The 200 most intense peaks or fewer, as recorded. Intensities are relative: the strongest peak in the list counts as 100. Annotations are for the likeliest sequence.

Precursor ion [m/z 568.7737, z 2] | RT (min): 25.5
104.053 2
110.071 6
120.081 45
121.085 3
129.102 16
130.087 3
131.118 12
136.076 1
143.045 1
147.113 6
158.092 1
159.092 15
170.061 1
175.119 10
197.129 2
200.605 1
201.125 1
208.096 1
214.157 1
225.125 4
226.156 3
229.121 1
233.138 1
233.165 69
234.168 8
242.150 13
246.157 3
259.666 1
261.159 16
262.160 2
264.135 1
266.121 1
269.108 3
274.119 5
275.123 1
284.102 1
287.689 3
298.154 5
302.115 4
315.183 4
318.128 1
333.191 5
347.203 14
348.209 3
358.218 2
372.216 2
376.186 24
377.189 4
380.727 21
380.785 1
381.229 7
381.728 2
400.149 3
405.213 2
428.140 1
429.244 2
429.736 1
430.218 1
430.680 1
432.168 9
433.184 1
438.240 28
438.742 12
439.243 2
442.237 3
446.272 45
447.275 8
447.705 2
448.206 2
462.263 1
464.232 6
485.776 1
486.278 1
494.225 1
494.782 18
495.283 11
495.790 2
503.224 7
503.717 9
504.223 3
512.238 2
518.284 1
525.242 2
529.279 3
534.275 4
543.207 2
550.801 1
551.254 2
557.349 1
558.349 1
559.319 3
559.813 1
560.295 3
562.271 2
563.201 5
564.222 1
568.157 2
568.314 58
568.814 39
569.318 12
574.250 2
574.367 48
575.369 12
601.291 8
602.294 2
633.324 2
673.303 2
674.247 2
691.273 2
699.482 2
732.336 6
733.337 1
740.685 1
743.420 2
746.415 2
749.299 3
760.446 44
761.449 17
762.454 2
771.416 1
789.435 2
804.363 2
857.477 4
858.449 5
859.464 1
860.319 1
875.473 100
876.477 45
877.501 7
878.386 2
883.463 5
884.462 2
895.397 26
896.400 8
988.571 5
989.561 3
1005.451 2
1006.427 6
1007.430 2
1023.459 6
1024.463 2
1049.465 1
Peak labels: y1 +K (147.113), y2 +W (333.191), y3 +M (464.232), y4 +H (601.291), y5 +M (732.336), y6 +Y (895.397), y6++ (448.206), y7 +Q (1023.459), y7++ (512.238), b2 +IQ (242.150), b3 +Y (405.213), b5 +MH (673.303), b6 +M (804.363), y1-H2O (129.102), y1-NH3 (130.087), y2-H2O (315.183), y6-NH3 (878.386), y7-NH3 (1006.427), y7-NH3++ (503.717), b2-NH3 (225.125), a2 (214.157), imm M (104.053), imm H (110.071), imm Y (136.076), imm W (159.092), y7-NH3++ isotope (504.223), y4 isotope (602.294), y5 isotope (733.337), y6 isotope (896.400), y7-NH3 isotope (1007.430), y7 isotope (1024.463)
Potential peptides:
  IQYMHMWK (0.99)
Mods: none; Calculated monoisotopic mass: 1135.5307 Da; Share of listed intensity explained: 16%; Backbone bonds with an ion: 7 of 7; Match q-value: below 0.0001; Measured neutral mass: 1135.533 Da; Residues whose order the peaks leave open: none
Likely co-fragmented peptide: FIDWKVTAR [z=2] - y1 (175.119), y2 (246.157), b2 (261.159), y3 (347.203), b3 (376.186), y4 (446.272), y5 (574.367), y6 (760.446), b6 (789.435), y7 (875.473)

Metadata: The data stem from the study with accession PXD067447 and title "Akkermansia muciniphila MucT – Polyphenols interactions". Sample species: Akkermansia muciniphila ATCC BAA-835. Sample details: strain: MucT (ATCC BAA-835); material: cells; medium: basal medium; treatment: vehicle control; time: 21 h. Peptides were generated by digestion with trypsin. Acquisition: HCD on Orbitrap Exploris 480.